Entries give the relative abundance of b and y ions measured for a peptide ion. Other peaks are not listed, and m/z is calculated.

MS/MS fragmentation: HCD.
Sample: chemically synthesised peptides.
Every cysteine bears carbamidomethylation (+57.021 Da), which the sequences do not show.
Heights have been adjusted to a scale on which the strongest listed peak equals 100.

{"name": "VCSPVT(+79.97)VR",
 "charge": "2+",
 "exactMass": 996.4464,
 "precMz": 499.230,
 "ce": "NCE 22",
 "mzs": [175.119,260.106,274.187,326.165,347.138,369.681,449.696,455.201,543.260,554.270,651.323,738.355,898.385],
 "intensities": [7.0,76.0,11.0,3.0,22.0,5.0,32.0,3.0,2.0,3.0,42.0,100.0,4.0],
 "annotation": ["y1","b2","y2","y5²⁺","b3","y6²⁺","y7²⁺","y3","b5","y4","y5","y6","y7"]}

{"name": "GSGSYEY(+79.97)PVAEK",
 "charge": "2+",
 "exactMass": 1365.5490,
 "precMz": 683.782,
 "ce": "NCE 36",
 "mzs": [145.061,147.113,202.082,276.155,289.114,347.193,446.261,458.197,539.728,543.314,786.343,915.386,1078.449,1165.481,1222.503],
 "intensities": [26.0,22.0,3.0,18.0,9.0,61.0,6.0,3.0,21.0,100.0,52.0,34.0,26.0,5.0,3.0],
 "annotation": ["b2","y1","b3","y2","b4","y3","y4","y7²⁺","y8²⁺","y5","y6","y7","y8","y9","y10"]}

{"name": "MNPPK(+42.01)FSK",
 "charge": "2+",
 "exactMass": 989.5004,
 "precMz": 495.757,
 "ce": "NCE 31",
 "mzs": [147.113,234.145,246.091,324.689,373.216,381.213,551.319,648.372,745.424,859.467],
 "intensities": [4.0,3.0,26.0,4.0,63.0,3.0,6.0,32.0,100.0,5.0],
 "annotation": ["y1","y2","b2","y5²⁺","y6²⁺","y3","y4","y5","y6","y7"]}

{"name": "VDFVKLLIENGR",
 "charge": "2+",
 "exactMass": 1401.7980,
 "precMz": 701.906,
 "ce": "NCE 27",
 "mzs": [346.183,362.171,461.239,471.790,475.226,521.324,588.310,589.334,594.859,652.372,701.394,702.419,814.478,815.503,928.587,942.573,1041.641],
 "intensities": [2.0,8.0,3.0,3.0,3.0,2.0,5.0,2.0,8.0,2.0,14.0,100.0,11.0,5.0,1.0,7.0,1.0],
 "annotation": ["y3","b3","b4","y8²⁺","y4","y9²⁺","y5","b5","y10²⁺","y11²⁺","y6","b6","y7","b7","b8","y8","y9"]}

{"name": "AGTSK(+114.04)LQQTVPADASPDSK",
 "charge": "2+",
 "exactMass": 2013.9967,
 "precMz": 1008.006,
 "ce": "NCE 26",
 "mzs": [234.145,446.225,533.257,559.283,604.294,672.367,719.321,790.358,800.426,849.936,887.411,893.453,928.485,943.976,986.479,1029.532,1087.527,1128.601,1215.585,1296.691,1343.644,1411.718,1456.728,1482.755,1569.787],
 "intensities": [7.0,20.0,8.0,9.0,13.0,17.0,6.0,2.0,10.0,5.0,100.0,5.0,9.0,2.0,15.0,8.0,15.0,53.0,11.0,3.0,14.0,3.0,11.0,4.0,8.0],
 "annotation": ["y2","y4","y5","b5","y6","b6","y7","y8","b7","y15²⁺","y9","y16²⁺","b8","y17²⁺","y10","b9","y11","b10","y12","b12","y13","b13","y14","b14","b15"]}

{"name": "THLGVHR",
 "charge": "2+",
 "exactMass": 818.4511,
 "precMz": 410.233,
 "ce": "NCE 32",
 "mzs": [175.119,239.114,312.178,352.198,359.709,409.219,411.246,468.268,508.288,581.352,718.411],
 "intensities": [25.0,67.0,4.0,13.0,26.0,2.0,3.0,64.0,1.0,100.0,1.0],
 "annotation": ["y1","b2","y2","b3","y6²⁺","b4","y3","y4","b5","y5","y6"]}